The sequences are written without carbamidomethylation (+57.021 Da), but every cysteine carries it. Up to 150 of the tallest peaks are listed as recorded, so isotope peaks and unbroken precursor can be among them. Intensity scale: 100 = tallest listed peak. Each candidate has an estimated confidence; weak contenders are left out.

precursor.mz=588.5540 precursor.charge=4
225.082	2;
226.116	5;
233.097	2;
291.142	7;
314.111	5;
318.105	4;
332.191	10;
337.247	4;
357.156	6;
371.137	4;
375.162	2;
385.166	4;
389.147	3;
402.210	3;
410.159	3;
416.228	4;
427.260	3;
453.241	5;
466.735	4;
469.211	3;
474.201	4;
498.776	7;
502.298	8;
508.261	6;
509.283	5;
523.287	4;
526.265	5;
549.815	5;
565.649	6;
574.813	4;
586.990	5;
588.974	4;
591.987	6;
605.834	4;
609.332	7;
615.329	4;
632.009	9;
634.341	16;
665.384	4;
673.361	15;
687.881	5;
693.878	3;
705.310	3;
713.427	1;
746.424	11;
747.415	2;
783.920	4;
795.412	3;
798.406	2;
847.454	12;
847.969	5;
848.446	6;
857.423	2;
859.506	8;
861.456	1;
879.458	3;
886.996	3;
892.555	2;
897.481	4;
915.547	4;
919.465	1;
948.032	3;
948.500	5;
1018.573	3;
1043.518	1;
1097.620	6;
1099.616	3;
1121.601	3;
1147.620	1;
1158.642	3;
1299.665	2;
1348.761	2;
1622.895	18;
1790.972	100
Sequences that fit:
- GEMAATPAGFAHLTHLLMGLAGGK (90%)
Modified residues: none; Molecular formula: C104H167N29O29S2; Calculated mass: 2350.1926 Da; Precursor error: -2.4 ppm; Explained intensity: 43%; Backbone bonds with an ion: 10 of 23; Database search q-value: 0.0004; From protein: Protein deacetylase HDAC6 (Hdac6, Q9Z2V5); Species: Mus musculus; Measured neutral mass: 2350.187 Da; Order taken from the database: G1-M3, A5-T6, G9-L13, T14-H15, L17-M18, G19-L20, A21-K24
Annotation:
332.191	y4
502.298	y6
746.424	y8
859.506	y9
1097.620	y11
1622.895	y16
847.454	y17++
1790.972	y18
509.283	y21++++
389.147	b4
665.384	y13-H2O++
886.996	y18-H2O++
371.137	b4-H2O

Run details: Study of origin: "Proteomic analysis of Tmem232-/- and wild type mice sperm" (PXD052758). Sample organism: Mus musculus. The sample was digested using trypsin. Mass spectrometer: timsTOF Pro. Multiply charged fragments may be listed at their singly charged m/z, since the data were charge-deconvoluted.